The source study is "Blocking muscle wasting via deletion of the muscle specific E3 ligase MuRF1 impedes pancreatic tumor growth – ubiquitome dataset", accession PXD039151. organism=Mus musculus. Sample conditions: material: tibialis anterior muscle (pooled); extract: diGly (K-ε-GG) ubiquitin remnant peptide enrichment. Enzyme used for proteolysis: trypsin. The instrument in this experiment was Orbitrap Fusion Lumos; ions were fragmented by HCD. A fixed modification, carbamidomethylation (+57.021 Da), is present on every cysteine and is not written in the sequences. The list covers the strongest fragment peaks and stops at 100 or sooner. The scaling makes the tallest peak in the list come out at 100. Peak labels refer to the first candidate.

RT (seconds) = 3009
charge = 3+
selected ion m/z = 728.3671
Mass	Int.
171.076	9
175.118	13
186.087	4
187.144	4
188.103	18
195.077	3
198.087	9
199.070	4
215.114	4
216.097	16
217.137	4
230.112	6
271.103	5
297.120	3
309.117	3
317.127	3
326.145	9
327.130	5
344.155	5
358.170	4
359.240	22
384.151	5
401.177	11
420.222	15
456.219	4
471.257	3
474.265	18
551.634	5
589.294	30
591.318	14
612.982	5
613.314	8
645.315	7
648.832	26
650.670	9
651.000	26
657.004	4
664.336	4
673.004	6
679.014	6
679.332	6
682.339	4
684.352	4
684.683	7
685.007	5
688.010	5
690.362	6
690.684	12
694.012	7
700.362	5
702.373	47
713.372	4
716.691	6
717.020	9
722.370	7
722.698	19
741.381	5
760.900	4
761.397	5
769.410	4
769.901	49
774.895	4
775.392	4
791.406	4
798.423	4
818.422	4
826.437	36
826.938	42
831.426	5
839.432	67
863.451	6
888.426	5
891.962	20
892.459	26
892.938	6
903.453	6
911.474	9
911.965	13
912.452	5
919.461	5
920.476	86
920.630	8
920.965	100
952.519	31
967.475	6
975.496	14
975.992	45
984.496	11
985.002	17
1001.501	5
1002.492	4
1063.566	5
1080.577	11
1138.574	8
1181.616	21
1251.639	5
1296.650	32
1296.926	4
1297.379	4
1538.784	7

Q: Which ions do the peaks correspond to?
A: 175.118 y1, 186.087 int QG, 188.103 a2, 198.087 b2-H2O, 199.070 b2-NH3, 216.097 b2, 230.112 int TQ, 317.127 int QGM, 326.145 b3-H2O, 327.130 b3-NH3, 344.155 b3, 358.170 int K[+114.0429]D, 359.240 y3, 384.151 b4-NH3, 401.177 b4, 420.222 y7++, 471.257 int LK[+114.0429]D, 474.265 y4, 589.294 y5, 591.318 y10++, 648.832 y11++, 702.373 y6, 722.370 prec-H2O+++, 722.698 prec-NH3+++, 760.900 y12-H2O++, 761.397 y12-NH3++, 769.901 y12++, 826.437 y13++, 826.938 y13++ M+1, 839.432 y7, 891.962 y14++, 892.459 y14++ M+1, 911.474 y15-H2O++, 911.965 y15-NH3++, 920.476 y15++, 952.519 y8, 975.496 y16-H2O++, 975.992 y16-NH3++, 984.496 y16++, 985.002 y16++ M+1, 1063.566 y9-NH3, 1080.577 y9, 1181.616 y10, 1296.650 y11, 1538.784 y12

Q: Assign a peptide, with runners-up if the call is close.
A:
- NTQGMLK[+114.0429]DTQLHLDDALR (prob. 99%)

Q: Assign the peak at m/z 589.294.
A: The peak at m/z 589.294 belongs to y5, i.e. the last 5 residues (DDALR), charge 1+.